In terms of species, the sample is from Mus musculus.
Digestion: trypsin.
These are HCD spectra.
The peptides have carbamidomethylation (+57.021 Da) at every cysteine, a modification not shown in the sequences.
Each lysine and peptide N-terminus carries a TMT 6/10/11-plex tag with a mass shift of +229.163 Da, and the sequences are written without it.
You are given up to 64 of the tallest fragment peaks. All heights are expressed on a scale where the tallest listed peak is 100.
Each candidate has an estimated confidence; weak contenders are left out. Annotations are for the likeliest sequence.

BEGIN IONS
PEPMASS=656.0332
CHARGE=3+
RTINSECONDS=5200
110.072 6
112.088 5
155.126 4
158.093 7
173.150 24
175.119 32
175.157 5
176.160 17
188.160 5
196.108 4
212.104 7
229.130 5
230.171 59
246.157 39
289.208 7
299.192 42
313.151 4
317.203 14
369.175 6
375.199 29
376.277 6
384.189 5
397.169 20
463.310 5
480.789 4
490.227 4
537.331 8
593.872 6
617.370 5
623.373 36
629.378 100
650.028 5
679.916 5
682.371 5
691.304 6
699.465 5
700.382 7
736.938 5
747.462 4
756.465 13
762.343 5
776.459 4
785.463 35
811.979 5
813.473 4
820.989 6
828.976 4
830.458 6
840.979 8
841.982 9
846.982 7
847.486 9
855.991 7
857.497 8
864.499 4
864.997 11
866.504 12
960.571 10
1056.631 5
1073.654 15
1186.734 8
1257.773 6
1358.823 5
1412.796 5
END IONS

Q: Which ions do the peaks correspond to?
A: {"y1 +R": 175.12, "y2 +A": 246.16, "y3 +E": 375.20, "y4 +D": 490.23, "y5 +K": 847.49, "y6 +I": 960.57, "y6++": 480.79, "y7 +L": 1073.65, "y7++": 537.33, "y8 +I": 1186.73, "y8++": 593.87, "y9 +A": 1257.77, "y10 +T": 1358.82, "y10++": 679.92, "y11++ +N": 736.94, "y12++ +P": 785.46, "b1 +S[Phospho]": 397.17, "y1-NH3": 158.09, "y2-NH3": 229.13, "y5-NH3": 830.46, "y7-NH3": 1056.63, "y12-H2O++": 776.46, "b4-H2O": 691.30, "b5-H3PO4": 682.37, "b5-H2O": 762.34, "b10-H3PO4++": 747.46, "b11-H3PO4++": 811.98, "a1": 369.18, "prec-H3PO4+++": 623.37, "prec-H2O+++": 650.03, "int PN": 212.10, "int PNT": 313.15, "int PNTA": 384.19, "int LIKD": 699.47, "R-NH3 immonium": 112.09, "cleaved tag": 230.17}

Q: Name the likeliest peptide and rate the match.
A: S[Phospho]PNTAILIKDEAR (confident)

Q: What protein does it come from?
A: SRC kinase signaling inhibitor 1 (Srcin1, Q9QWI6), residues 293 to 305.

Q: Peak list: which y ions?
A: y1, y2, y3, y4, y5, y6, y7, y8, y9, y10, y11 and y12.

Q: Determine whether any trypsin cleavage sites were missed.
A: Missed cleavage count: 1; located after K9.